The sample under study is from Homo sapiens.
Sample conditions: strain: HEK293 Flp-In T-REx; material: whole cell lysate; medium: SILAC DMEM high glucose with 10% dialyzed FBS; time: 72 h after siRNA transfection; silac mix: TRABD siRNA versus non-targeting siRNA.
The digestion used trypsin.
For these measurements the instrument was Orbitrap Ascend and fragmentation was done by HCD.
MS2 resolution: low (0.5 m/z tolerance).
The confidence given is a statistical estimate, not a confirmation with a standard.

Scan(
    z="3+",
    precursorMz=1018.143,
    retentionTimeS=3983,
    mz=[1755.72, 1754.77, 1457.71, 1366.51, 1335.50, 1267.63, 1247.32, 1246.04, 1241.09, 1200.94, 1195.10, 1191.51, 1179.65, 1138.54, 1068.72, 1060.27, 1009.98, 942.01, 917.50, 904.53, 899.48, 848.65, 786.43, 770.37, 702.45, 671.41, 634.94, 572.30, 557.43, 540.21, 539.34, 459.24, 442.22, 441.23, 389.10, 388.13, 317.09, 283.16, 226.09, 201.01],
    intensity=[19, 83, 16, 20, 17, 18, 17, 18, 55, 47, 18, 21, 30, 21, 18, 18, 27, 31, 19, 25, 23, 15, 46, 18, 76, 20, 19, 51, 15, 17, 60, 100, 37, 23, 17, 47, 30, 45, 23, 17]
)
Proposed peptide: [+57.0215]-SGDAAIVDMVPGKPMC[+57.0215]VESFSDYPPLGR
Estimated confidence: moderate
Also possible: none
Neutral mass: 3051.407 Da
Annotation:
317.09 b3
388.13 b4
389.10 b4 iso1
441.23 b5-H2O
442.22 y4
459.24 b5
539.34 y5
540.21 y5 iso1
557.43 b11^2
572.30 b6
671.41 b7
702.45 y6
786.43 b8
899.48 b9-H2O
904.53 y8
917.50 b9
942.01 y16^2
1009.98 y18-H2O^2
1068.72 y19^2
1138.54 y10
1191.51 y21^2
1241.09 y22^2
1267.63 y11
1366.51 y12
1754.77 y15
1755.72 y15 iso1